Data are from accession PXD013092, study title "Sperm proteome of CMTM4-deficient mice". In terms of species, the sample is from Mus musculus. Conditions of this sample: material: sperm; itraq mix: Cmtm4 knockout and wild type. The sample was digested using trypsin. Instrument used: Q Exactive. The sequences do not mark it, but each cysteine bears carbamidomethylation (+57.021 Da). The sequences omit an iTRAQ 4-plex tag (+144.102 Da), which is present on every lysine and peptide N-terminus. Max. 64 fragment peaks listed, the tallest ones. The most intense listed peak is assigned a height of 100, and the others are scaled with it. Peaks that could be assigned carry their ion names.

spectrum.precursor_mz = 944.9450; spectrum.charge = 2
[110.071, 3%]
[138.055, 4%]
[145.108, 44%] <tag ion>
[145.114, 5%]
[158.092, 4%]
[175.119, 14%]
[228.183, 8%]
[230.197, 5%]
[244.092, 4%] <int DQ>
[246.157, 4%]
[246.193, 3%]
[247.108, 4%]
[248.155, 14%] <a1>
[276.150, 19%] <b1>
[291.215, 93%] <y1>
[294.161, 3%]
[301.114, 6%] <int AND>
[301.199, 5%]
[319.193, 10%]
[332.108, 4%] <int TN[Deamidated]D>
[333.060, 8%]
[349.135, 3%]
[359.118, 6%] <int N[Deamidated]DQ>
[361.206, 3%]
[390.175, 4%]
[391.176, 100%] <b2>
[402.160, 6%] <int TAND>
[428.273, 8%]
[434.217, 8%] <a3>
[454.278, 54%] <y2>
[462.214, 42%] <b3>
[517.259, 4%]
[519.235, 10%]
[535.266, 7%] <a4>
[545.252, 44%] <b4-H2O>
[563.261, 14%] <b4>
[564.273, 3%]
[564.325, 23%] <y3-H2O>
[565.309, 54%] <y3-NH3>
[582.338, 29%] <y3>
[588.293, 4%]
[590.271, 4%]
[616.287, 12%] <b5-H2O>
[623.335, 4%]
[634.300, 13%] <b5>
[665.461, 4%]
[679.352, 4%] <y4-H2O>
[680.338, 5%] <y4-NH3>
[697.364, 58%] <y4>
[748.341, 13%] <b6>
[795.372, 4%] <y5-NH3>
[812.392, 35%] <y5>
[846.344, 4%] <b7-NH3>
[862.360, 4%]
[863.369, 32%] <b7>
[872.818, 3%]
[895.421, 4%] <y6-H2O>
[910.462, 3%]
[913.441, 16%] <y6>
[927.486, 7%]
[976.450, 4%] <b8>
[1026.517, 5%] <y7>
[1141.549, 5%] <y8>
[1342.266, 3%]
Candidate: MDATANDITN[Deamidated]DQYK
Reliability: 99%
PTMs: deamidation on N10
Molecular formula: C73[13C]6H125N19[15N]2O30S
Monoisotopic mass: 1887.8764 Da
Precursor mass error: -0.5 ppm
Intensity explained: 84%
Backbone bonds with an ion: 13 of 13
Species: Mus musculus
Observed mass: 1887.875 Da